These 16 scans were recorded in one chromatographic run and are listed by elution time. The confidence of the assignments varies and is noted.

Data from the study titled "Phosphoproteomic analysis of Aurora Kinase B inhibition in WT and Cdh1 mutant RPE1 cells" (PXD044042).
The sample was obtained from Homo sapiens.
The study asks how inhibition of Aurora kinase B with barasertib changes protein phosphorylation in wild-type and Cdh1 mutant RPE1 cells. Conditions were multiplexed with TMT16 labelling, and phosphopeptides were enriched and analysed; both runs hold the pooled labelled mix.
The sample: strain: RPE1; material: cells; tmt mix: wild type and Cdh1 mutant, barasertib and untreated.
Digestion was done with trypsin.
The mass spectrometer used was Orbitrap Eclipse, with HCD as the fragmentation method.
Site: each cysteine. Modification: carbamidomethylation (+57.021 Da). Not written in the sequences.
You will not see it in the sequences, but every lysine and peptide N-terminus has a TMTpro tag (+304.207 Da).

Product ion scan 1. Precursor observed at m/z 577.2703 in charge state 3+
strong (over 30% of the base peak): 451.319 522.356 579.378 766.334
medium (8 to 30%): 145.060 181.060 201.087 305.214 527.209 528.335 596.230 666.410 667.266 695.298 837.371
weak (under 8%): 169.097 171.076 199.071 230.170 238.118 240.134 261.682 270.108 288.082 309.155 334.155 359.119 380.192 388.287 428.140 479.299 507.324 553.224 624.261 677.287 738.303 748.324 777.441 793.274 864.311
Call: unknown
Measured neutral mass: 1728.789 Da

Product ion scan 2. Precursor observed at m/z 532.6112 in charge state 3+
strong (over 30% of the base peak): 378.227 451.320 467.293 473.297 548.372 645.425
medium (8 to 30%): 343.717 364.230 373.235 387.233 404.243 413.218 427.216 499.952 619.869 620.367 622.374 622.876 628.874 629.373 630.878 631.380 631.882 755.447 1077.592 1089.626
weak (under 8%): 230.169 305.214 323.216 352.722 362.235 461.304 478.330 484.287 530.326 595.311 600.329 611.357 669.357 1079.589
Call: GVS[+79.9663]RS[+79.9663]PPK (very high, 98%)
Measured neutral mass: 1594.812 Da
Interpreted peaks: whole tag 305.214, y3++ 323.216, b4-H3PO4++ 343.717, b1+ 362.235, b5-H3PO4++ 427.216, y1+ 451.320, b2+ 461.304, precursor-H3PO4+++ 499.952, b3-H3PO4+ 530.326, y2+ 548.372, y3+ 645.425

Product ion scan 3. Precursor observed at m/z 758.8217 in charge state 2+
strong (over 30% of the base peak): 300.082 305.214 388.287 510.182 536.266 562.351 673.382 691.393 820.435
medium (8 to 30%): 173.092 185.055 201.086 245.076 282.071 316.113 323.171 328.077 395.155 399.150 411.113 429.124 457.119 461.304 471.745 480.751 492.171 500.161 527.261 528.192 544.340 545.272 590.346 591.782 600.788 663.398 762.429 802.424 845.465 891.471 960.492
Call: unassigned
Measured neutral mass: 1515.629 Da

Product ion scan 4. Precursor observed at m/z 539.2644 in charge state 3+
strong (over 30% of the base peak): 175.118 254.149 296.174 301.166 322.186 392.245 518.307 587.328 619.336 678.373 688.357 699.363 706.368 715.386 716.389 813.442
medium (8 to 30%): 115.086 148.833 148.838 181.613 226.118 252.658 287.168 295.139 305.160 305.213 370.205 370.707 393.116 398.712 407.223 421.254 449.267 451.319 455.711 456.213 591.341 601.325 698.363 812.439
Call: no peptide assigned
Measured neutral mass: 1614.771 Da

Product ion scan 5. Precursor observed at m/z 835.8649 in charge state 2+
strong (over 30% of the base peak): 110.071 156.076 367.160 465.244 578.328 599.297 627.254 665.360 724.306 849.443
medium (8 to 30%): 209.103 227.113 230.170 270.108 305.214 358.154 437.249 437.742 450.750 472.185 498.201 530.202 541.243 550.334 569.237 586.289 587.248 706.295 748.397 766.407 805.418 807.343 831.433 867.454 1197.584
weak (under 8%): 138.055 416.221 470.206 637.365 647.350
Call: no confident match
Measured neutral mass: 1669.715 Da

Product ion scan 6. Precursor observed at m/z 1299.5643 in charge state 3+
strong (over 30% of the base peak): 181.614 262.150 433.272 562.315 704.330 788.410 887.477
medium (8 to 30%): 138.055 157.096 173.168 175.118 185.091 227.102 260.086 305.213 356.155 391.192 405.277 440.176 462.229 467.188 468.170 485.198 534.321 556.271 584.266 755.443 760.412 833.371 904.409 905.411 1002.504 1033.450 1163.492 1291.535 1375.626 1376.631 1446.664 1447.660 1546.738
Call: no confident match
Measured neutral mass: 3895.671 Da

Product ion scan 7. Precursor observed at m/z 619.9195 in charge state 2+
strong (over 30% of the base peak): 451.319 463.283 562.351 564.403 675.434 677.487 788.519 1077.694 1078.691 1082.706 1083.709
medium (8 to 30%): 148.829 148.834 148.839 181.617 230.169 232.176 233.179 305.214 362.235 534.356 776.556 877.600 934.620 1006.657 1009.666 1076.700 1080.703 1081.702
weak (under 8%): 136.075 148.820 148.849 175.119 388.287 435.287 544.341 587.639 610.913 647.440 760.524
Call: no peptide assigned
Measured neutral mass: 1237.824 Da

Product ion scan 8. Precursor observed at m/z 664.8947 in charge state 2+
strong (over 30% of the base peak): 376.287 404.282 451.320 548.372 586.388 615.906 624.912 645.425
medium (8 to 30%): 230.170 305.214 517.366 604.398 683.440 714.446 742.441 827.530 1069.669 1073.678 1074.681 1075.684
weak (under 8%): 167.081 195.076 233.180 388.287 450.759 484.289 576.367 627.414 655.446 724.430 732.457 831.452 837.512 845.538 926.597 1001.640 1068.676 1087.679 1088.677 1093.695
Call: no confident match
Measured neutral mass: 1327.775 Da

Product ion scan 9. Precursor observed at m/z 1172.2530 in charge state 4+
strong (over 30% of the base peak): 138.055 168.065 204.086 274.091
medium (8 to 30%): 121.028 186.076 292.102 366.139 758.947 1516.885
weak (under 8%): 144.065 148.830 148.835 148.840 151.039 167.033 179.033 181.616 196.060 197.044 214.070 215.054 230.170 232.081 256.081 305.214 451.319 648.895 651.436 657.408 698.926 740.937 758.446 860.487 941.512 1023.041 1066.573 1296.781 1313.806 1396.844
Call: no reliable match
Measured neutral mass: 4684.983 Da

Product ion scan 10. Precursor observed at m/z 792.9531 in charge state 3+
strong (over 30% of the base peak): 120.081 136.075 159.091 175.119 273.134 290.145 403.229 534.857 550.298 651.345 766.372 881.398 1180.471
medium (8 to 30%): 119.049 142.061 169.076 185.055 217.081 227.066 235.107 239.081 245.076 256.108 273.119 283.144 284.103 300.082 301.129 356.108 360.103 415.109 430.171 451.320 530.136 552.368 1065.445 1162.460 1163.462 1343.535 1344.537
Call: unknown
Measured neutral mass: 2375.837 Da

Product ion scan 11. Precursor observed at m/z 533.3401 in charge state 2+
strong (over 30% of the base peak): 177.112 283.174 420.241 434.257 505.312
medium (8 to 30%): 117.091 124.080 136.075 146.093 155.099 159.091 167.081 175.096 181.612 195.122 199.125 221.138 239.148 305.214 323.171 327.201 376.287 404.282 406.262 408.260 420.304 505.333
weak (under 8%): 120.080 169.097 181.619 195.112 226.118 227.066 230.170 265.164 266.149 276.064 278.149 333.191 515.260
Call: unidentified
Measured neutral mass: 1064.666 Da

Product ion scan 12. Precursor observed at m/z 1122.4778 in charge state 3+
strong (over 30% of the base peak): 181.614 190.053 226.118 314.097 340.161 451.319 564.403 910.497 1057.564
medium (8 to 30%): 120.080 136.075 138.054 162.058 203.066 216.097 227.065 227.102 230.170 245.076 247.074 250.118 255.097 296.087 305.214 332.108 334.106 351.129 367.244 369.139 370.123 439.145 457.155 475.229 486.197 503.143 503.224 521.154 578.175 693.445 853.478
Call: no peptide assigned
Measured neutral mass: 3364.412 Da

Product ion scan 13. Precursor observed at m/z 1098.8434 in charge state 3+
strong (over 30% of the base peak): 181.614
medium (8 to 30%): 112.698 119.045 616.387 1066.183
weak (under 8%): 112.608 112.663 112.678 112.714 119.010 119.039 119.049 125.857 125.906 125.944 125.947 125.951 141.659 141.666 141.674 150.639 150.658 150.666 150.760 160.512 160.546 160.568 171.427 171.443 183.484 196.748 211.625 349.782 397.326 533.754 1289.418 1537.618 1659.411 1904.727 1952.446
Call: unknown
Measured neutral mass: 3293.508 Da

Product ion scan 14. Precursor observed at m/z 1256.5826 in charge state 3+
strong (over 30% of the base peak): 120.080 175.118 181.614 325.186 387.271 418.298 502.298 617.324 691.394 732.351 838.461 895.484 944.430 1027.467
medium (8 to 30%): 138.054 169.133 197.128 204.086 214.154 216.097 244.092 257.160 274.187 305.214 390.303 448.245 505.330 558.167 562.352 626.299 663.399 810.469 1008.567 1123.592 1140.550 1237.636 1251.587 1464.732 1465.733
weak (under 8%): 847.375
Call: no reliable match
Measured neutral mass: 3766.726 Da

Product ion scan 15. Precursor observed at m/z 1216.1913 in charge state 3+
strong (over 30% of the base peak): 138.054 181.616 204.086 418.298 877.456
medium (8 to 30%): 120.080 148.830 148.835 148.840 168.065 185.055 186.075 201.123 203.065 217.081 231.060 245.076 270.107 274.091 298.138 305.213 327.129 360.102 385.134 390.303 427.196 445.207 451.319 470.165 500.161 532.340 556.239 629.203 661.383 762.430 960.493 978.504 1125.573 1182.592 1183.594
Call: none found
Measured neutral mass: 3645.552 Da

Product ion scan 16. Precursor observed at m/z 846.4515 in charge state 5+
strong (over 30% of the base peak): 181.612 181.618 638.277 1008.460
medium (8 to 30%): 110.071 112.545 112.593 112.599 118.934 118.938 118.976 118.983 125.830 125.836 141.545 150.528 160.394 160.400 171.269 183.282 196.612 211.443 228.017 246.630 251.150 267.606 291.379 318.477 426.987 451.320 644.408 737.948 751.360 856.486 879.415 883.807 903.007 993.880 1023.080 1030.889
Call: unassigned
Measured neutral mass: 4227.221 Da